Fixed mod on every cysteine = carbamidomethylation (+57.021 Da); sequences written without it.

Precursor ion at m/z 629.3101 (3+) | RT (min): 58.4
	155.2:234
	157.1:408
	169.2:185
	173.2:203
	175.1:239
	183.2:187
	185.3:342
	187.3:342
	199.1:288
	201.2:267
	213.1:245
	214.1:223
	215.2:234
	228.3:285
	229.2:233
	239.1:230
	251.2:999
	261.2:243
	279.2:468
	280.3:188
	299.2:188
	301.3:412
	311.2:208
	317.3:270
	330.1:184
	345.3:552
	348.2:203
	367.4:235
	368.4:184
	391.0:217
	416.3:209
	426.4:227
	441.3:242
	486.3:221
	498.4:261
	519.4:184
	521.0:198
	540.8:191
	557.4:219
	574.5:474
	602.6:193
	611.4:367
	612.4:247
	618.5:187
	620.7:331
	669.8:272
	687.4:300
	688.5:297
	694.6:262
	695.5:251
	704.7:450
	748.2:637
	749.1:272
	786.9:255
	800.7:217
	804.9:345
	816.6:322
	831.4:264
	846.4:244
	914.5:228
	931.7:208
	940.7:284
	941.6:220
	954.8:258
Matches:
  DYLSADYQVHHAPTLR 0.99
PTMs: none
Precursor error: -1.8 ppm
Intensity explained: 28%
Bonds covered: 9 of 15
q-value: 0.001
Organism: Deinococcus radiodurans
Stretches of unproven order: D1-Y2, A5-D6, Y7-V9, P13-L15
Peak annotations: 251.2 [a2], 748.2 [y13^2], 279.2 [b2], 704.7 [y12^2], 157.1 [y1-H2O], 611.4 [y10^2], 804.9 [y14^2], 831.4 [y7], 694.6 [y6], 261.2 [b2-H2O], 175.1 [y1], 486.3 [y4], 557.4 [y5]

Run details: The digestion used trypsin. Fragmentation type: HCD. Expect fragment mass errors of up to 0.5 m/z.